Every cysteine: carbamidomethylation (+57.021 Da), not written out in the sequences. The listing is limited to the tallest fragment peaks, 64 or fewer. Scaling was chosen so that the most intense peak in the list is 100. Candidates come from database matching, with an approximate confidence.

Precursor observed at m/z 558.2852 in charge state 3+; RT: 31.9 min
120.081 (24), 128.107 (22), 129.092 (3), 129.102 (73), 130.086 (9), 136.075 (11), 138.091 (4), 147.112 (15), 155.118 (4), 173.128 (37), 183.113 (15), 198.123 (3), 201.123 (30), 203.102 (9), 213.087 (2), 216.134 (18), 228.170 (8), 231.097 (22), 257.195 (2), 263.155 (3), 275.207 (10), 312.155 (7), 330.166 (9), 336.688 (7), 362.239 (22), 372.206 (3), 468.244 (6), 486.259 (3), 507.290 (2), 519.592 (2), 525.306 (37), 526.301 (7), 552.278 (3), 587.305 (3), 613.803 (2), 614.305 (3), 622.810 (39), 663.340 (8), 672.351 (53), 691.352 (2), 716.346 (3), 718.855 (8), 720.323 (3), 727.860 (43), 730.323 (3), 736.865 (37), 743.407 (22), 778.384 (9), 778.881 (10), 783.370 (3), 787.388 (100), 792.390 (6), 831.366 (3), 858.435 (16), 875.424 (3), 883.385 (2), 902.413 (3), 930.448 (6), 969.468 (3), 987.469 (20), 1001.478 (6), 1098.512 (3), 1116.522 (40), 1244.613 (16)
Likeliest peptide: VTEVKEEDAFYSKK
Certainty: very strong
Competing matches: none close
Mods: none | Elemental formula: C75H117N17O26 | Theoretical neutral mass: 1671.8356 Da | Mass error: -1.1 ppm | Intensity explained: 90% | Bonds covered: 13 of 13 | Protein: Nuclear pore complex protein Nup50 (NUP50, Q9UKX7) | Protein positions: 349-362 | Order not fixed by the main ion series: none
Marked peaks:
m/z 147.112: y1 +K
m/z 275.207: y2 +K
m/z 362.239: y3 +S
m/z 525.306: y4 +Y
m/z 263.155: y4++
m/z 336.688: y5++ +F
m/z 743.407: y6 +A
m/z 372.206: y6++
m/z 858.435: y7 +D
m/z 987.469: y8 +E
m/z 1116.522: y9 +E
m/z 1244.613: y10 +K
m/z 622.810: y10++
m/z 672.351: y11++ +V
m/z 736.865: y12++ +E
m/z 787.388: y13++ +T
m/z 201.123: b2 +VT
m/z 330.166: b3 +E
m/z 930.448: b8
m/z 1001.478: b9 +A
m/z 129.102: y1-H2O
m/z 130.086: y1-NH3
m/z 257.195: y2-H2O
m/z 507.290: y4-H2O
m/z 969.468: y8-H2O
m/z 1098.512: y9-H2O
m/z 613.803: y10-H2O++
m/z 663.340: y11-H2O++
m/z 727.860: y12-H2O++
m/z 778.384: y13-H2O++
m/z 778.881: y13-NH3++
m/z 183.113: b2-H2O
m/z 312.155: b3-H2O
m/z 173.128: a2
m/z 552.278: parent-H2O+++
m/z 198.123: int SK-H2O
m/z 203.102: int TE-CO
m/z 213.087: int TE-H2O
m/z 216.134: int SK
m/z 228.170: int VK
m/z 231.097: int TE
m/z 486.259: int EVKE
m/z 120.081: immonium F
m/z 136.075: immonium Y
m/z 614.305: y10-H2O++ isotope

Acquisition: The sample comes from Homo sapiens. Which fragmentation method? HCD.